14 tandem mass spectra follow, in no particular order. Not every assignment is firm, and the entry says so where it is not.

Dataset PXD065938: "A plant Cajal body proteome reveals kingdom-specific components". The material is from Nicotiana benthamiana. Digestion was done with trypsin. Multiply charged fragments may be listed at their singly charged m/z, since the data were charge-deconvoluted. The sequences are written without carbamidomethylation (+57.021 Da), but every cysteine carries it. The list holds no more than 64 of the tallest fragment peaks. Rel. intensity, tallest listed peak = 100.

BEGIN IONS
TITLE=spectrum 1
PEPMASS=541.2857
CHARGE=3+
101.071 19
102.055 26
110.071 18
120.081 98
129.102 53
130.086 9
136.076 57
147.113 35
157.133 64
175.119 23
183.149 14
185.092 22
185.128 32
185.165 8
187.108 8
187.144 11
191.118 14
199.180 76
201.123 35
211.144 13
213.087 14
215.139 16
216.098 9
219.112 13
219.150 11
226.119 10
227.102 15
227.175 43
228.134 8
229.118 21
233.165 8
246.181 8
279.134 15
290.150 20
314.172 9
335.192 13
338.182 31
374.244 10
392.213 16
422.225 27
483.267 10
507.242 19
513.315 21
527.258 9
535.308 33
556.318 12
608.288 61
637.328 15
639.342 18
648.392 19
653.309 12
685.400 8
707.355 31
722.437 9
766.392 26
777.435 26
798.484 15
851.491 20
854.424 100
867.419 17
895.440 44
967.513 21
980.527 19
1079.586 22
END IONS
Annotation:
147.113	y1 +K
335.192	y3 +ST
422.225	y4 +S
535.308	y5 +I
648.392	y6 +I
777.435	y7 +E
216.098	b2 +TN
129.102	y1-H2O
130.086	y1-NH3
101.071	Imm-Q
102.055	Imm-E
120.081	Imm-F
Call: TNKPQ[Deamidated]FQEIISSTK (35%); or TN[Deamidated]KPQFQEIISSTK (30%); or TNKPQFQ[Deamidated]EIISSTK (20%)

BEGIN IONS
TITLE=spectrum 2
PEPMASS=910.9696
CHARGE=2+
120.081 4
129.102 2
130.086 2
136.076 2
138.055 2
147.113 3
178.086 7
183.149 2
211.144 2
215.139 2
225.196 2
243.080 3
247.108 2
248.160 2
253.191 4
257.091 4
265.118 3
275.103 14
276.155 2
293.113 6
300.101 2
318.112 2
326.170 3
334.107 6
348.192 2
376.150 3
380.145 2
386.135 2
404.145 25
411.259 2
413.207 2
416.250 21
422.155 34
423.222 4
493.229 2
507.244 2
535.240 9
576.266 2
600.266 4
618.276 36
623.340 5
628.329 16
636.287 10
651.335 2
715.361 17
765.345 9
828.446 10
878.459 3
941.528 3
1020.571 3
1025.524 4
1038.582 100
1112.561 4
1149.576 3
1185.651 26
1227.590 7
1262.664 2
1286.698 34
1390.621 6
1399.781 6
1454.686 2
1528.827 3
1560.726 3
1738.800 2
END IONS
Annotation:
147.113	y1 +K
248.160	y2 +T
416.250	y4 +PA
628.329	y6 +PD
715.361	y7 +S
828.446	y8 +L
941.528	y9 +I
1038.582	y10 +P
1185.651	y11 +F
1286.698	y12 +T
1399.781	y13 +I
1528.827	y14 +E
293.113	b2 +[Acetyl]-YS
422.155	b3 +E
535.240	b4 +I
636.287	b5 +T
129.102	y1-H2O
130.086	y1-NH3
1020.571	y10-H2O
275.103	b2-H2O
404.145	b3-H2O
618.276	b5-H2O
765.345	b6-H2O
178.086	a1
265.118	a2
507.244	a4
183.149	int PI-CO
211.144	int PI
215.139	int IT
411.259	int PILS
623.340	int PILSPD
120.081	Imm-F
136.076	Imm-Y
Call: [Acetyl]-YSEITFPILSPDPATK (85%)

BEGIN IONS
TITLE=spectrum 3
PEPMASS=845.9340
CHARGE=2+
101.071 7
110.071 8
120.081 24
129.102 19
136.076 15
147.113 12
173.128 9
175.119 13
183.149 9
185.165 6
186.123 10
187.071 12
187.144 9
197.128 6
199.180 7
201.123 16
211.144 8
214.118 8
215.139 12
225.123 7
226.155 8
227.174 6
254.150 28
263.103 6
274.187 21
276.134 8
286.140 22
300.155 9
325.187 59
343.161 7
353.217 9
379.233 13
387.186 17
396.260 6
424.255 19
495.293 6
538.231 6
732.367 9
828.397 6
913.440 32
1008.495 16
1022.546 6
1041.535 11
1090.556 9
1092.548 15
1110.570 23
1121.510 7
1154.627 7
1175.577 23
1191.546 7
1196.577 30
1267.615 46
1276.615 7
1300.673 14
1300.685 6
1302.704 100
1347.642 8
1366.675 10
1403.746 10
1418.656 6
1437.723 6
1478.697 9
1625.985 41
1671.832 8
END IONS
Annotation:
147.113	y1 +K
1008.495	y9
1196.577	y11 +ST
1267.615	y12 +A
1366.675	y13 +V
1437.723	y14 +A
254.150	b2 +[Delta:H(2)C(2)]-LN
325.187	b3 +A
424.255	b4 +V
495.293	b5 +A
129.102	y1-H2O
201.123	y2-NH3
226.155	a2
396.260	a4
101.071	Imm-Q
120.081	Imm-F
Call: [Delta:H(2)C(2)]-LNAVASTFQDAESIAK (40%)

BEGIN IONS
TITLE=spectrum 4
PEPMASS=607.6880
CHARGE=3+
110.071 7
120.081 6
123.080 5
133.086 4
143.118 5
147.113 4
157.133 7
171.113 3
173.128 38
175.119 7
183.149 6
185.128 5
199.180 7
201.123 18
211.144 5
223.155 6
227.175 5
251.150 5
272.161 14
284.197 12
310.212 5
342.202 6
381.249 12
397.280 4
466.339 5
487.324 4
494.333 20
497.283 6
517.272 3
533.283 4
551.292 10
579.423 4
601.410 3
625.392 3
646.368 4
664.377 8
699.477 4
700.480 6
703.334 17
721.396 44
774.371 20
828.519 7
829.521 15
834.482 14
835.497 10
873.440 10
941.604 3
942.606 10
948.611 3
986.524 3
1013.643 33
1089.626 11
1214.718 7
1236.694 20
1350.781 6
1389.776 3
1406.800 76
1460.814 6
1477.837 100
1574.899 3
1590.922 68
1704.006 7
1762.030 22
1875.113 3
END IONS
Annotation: nothing assigned
Call: none found

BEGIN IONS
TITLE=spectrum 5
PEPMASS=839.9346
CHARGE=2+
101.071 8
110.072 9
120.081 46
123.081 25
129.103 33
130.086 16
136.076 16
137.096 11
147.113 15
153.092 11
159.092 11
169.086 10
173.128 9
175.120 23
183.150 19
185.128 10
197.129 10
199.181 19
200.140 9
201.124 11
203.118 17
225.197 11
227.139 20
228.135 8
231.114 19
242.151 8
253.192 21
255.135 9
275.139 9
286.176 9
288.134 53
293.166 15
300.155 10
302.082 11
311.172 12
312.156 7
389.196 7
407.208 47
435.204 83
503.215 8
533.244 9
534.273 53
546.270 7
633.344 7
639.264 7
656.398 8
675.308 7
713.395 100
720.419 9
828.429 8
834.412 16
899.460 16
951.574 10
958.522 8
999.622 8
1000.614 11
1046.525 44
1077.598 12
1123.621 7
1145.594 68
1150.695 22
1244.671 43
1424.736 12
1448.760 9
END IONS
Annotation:
175.120	y1 +R
713.395	y6
828.429	y7 +D
899.460	y8 +A
1046.525	y9 +F
1145.594	y10 +V
1244.671	y11 +V
1448.760	y13 +GF
231.114	b2 +[Delta:H(2)C(2)]-GF
288.134	b3 +G
435.204	b4 +F
534.273	b5 +V
633.344	b6 +V
203.118	a2
407.208	a4
311.172	int PNV
120.081	Imm-F
Call: [Delta:H(2)C(2)]-GFGFVVFADPNVLDR (90%)

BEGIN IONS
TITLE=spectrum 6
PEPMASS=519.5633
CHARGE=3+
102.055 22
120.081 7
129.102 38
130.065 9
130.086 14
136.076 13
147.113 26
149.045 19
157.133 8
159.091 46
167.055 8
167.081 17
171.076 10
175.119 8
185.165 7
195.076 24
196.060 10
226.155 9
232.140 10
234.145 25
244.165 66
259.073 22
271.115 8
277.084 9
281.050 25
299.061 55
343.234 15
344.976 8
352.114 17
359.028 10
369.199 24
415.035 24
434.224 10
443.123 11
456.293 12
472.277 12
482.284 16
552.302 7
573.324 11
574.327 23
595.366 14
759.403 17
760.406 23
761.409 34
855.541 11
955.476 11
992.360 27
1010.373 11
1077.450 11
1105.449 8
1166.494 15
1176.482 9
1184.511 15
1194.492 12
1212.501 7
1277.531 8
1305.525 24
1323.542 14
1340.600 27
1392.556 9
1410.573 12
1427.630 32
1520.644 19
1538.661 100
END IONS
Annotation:
147.113	y1 +K
234.145	y2 +S
434.224	y4 +AE
1184.511	y10
1340.600	y12 +GV
1427.630	y13 +S
1010.373	b9
1194.492	b11 +IA
1323.542	b12 +E
1410.573	b13 +S
129.102	y1-H2O
130.086	y1-NH3
1166.494	y10-H2O
992.360	b9-H2O
1105.449	b10-H2O
1176.482	b11-H2O
1305.525	b12-H2O
1392.556	b13-H2O
102.055	a1
Call: ESGVINEENIAESK with a calcium ion in place of two protons (+37.947 Da); the site is not settled (90%)

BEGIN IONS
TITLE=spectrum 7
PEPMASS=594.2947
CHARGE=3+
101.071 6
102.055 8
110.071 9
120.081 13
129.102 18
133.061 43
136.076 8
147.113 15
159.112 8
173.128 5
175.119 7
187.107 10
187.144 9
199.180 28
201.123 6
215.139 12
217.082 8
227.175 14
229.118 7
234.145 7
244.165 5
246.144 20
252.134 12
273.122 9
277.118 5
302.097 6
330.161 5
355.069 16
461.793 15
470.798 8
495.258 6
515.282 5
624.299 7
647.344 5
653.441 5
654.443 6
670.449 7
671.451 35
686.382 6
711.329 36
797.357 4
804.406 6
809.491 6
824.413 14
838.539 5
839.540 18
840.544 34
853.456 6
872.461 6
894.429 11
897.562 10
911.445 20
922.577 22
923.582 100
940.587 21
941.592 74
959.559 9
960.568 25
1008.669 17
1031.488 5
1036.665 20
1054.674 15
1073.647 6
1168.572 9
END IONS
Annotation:
147.113	y1 +K
234.145	y2 +S
495.258	y4 +AW[Trp->Kynurenin]
624.299	y5 +E
711.329	y6 +S
824.413	y7 +L
911.445	y8 +S
187.107	b2 +VS
129.102	y1-H2O
159.112	a2
101.071	Imm-Q
102.055	Imm-E
Call: VSAGLAENQSLSEAW[Trp->Kynurenin]SK (40%)

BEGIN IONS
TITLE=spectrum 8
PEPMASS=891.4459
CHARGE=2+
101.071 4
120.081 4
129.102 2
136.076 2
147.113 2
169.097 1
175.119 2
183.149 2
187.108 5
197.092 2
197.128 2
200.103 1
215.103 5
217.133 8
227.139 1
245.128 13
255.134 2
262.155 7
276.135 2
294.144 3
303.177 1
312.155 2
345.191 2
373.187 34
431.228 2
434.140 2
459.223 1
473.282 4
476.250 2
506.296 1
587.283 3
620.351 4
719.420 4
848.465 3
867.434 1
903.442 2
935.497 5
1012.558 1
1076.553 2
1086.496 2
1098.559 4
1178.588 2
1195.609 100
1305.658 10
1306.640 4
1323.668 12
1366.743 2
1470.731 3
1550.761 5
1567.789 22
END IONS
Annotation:
175.119	y1 +R
303.177	y2 +Q
473.282	y4 +GL
620.351	y5 +F
719.420	y6 +V
848.465	y7 +E
935.497	y8 +S
1098.559	y9 +Y
1195.609	y10 +P
1323.668	y11 +Q
1470.731	y12 +F
1567.789	y13 +P
215.103	b2 +[Delta:H(2)C(2)]-ST
312.155	b3 +P
459.223	b4 +F
587.283	b5 +Q
1178.588	y10-NH3
1305.658	y11-H2O
1306.640	y11-NH3
1550.761	y13-NH3
197.092	b2-H2O
294.144	b3-H2O
187.108	a2
431.228	a4
217.133	int PF-CO
245.128	int PF
276.135	int FQ
373.187	int PFQ
101.071	Imm-Q
120.081	Imm-F
136.076	Imm-Y
Call: [Delta:H(2)C(2)]-STPFQPYSEVFGLQR (85%)

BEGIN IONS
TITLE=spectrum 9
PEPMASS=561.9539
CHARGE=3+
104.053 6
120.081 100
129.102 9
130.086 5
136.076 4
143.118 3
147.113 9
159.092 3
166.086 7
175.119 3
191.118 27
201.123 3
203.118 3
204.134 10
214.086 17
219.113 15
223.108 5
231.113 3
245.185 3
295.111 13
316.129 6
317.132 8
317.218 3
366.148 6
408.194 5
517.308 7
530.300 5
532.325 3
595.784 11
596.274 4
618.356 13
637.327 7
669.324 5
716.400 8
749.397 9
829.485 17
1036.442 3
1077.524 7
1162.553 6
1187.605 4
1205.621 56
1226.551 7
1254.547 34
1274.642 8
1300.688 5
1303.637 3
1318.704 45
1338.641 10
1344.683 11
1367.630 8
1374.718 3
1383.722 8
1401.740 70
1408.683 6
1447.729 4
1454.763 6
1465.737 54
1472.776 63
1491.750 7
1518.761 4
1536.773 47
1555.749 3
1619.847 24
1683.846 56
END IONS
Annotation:
147.113	y1 +K
204.134	y2 +G
317.218	y3 +L
1205.621	y13
1318.704	y14 +L
1465.737	y15 +M[Oxidation]
1536.773	y16 +A
219.113	b2 +FA
366.148	b3 +M[Oxidation]
1254.547	b13
1367.630	b14 +I
129.102	y1-H2O
130.086	y1-NH3
1187.605	y13-H2O
1300.688	y14-H2O
1401.740	y15-CH4SO
1447.729	y15-H2O
1472.776	y16-CH4SO
1518.761	y16-H2O
1303.637	b14-CH4SO
191.118	a2
1226.551	a13
1683.846	prec
104.053	Imm-M
120.081	Imm-F
Call: FAM[Oxidation]LGAAGAIAPEILGK with a calcium ion in place of two protons (+37.947 Da); the site is not settled (90%)

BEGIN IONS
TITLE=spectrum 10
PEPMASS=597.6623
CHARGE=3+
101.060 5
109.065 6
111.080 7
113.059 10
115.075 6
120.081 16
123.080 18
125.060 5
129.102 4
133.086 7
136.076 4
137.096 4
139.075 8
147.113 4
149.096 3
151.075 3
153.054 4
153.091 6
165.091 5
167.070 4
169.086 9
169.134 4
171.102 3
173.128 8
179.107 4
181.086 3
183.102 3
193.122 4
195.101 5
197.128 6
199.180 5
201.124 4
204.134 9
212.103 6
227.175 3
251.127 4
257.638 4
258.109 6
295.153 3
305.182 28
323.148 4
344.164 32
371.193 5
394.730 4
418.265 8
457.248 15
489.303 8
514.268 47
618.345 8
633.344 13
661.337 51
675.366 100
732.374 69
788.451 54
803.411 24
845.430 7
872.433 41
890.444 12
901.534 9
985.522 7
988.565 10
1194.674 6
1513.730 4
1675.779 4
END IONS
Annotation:
147.113	y1 +K
204.134	y2 +G
305.182	y3 +T
418.265	y4 +I
489.303	y5 +A
618.345	y6 +E
675.366	y7 +G
788.451	y8 +L
394.730	y8²⁺
901.534	y9 +L
988.565	y10 +S
197.128	b2 +[Delta:H(2)C(2)]-VA
344.164	b3 +M[Oxidation]
457.248	b4 +I
514.268	b5 +G
661.337	b6 +F
732.374	b7 +A
803.411	b8 +A
890.444	b9 +S
129.102	y1-H2O
201.124	y4-NH3²⁺
872.433	b9-H2O
985.522	b10-H2O
169.134	a2
633.344	a6
199.180	int LL-CO
227.175	int LL
258.109	int GEA
371.193	int LGEA
120.081	Imm-F
Call: [Delta:H(2)C(2)]-VAM[Oxidation]IGFAASLLGEAITGK (90%)

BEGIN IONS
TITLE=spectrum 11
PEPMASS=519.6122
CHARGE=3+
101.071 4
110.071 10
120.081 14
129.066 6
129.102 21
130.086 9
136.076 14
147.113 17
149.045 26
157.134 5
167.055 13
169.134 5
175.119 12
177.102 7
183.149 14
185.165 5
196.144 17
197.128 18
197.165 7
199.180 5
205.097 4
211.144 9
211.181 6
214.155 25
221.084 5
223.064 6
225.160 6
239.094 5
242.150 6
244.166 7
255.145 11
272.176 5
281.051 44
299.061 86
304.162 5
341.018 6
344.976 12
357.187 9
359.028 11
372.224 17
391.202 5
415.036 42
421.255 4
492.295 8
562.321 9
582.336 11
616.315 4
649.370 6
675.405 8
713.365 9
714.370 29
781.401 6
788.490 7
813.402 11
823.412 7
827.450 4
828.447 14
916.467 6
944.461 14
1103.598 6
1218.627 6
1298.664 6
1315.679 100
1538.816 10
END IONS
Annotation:
147.113	y1 +K
372.224	y4 +PGA
1103.598	y9
1218.627	y10 +D
1315.679	y11 +P
242.150	b2 +QI
129.102	y1-H2O
130.086	y1-NH3
1298.664	y11-NH3
101.071	a1
214.155	a2
781.401	int PDRPLW[Oxidation]
136.076	Imm-Y
Call: QIPDRPLW[Oxidation]YPGAK (35%)

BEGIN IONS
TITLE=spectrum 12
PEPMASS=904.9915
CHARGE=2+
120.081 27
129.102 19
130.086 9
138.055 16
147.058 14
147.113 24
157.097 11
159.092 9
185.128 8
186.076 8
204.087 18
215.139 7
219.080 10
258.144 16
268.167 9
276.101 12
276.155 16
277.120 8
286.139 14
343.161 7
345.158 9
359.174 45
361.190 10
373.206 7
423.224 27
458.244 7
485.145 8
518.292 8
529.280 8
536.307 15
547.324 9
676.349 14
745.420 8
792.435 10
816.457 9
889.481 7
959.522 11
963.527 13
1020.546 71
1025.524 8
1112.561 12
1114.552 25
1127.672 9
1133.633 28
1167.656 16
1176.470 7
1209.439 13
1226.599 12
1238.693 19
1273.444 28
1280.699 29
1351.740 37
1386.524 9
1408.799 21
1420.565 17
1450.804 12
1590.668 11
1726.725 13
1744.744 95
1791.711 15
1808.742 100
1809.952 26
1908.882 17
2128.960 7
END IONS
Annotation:
147.113	y1 +K
518.292	y6
745.420	y8 +VQ
816.457	y9 +A
963.527	y10 +F
1020.546	y11 +G
1133.633	y12 +L
1280.699	y13 +F
1351.740	y14 +A
1450.804	y15 +V
157.097	b1 +[Carbamyl]-L
359.174	b3 +AM
458.244	b4 +V
529.280	b5 +A
676.349	b6 +F
130.086	y1-NH3
129.102	a1
120.081	Imm-F
Call: [Carbamyl]-LAMVAFLGFAVQAAATGK (75%)

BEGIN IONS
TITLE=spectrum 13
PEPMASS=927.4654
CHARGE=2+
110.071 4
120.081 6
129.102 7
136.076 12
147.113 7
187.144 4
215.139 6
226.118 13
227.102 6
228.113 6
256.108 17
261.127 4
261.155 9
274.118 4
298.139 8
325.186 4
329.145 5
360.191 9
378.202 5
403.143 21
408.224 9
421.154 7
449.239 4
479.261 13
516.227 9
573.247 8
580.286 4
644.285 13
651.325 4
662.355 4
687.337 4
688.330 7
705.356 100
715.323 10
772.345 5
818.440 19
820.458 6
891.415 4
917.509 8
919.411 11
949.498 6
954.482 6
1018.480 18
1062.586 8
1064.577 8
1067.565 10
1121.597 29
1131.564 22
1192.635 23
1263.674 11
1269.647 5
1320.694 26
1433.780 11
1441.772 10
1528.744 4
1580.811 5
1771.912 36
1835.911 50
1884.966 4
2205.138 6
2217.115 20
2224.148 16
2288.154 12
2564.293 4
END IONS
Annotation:
147.113	y1 +K
261.155	y2 +N
408.224	y3 +F
479.261	y4 +A
705.356	y6 +PE
818.440	y7 +I
917.509	y8 +V
1064.577	y9 +F
1121.597	y10 +G
1192.635	y11 +A
1263.674	y12 +A
1320.694	y13 +G
1433.780	y14 +L
1580.811	y15 +M[Oxidation]
274.118	b2 +W[Oxidation]A
421.154	b3 +M[Oxidation]
129.102	y1-H2O
688.330	y6-NH3
256.108	b2-H2O
403.143	b3-H2O
516.227	b4-H2O
573.247	b5-H2O
644.285	b6-H2O
715.323	b7-H2O
772.345	b8-H2O
919.411	b9-H2O
1018.480	b10-H2O
1131.564	b11-H2O
227.102	int PE
261.127	int M[Oxidation]L
298.139	int PEA
120.081	Imm-F
Call: W[Oxidation]AM[Oxidation]LGAAGFVIPEAFNK (70%)

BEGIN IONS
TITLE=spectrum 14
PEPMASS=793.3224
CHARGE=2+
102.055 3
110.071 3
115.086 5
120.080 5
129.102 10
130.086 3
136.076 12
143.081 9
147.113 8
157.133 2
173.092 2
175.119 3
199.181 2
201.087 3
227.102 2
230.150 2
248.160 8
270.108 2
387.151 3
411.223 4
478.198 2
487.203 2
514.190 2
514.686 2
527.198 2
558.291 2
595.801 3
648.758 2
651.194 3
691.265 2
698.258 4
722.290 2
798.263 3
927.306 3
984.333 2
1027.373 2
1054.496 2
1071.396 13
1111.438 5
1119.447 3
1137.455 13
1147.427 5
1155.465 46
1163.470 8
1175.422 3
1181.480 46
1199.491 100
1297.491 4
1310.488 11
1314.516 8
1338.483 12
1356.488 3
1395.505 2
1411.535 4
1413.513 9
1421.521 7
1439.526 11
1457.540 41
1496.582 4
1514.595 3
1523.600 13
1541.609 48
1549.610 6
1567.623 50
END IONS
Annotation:
147.113	y1 +K
248.160	y2 +T
411.223	y3 +Y
558.291	y4 +F
1199.491	y9
1314.516	y10 +D
722.290	y11²⁺ +E
1514.595	y12 +A
143.081	b2 +AA
387.151	b4 +ED
651.194	b6 +PE[Cation:Ca]
798.263	b7 +F
927.306	b8 +E
1175.422	b10 +TF
1338.483	b11 +Y
1439.526	b12 +T
129.102	y1-H2O
130.086	y1-NH3
230.150	y2-H2O
1181.480	y9-H2O
1297.491	y10-NH3
648.758	y10-H2O²⁺
1496.582	y12-H2O
1421.521	b12-H2O
115.086	a2
1147.427	a10
1310.488	a11
1411.535	a12
173.092	int AE-CO
201.087	int AE
102.055	Imm-E
120.080	Imm-F
136.076	Imm-Y
Call: AAEDPEFETFYTK with a calcium ion in place of two protons (+37.947 Da) (unlocalised) (90%)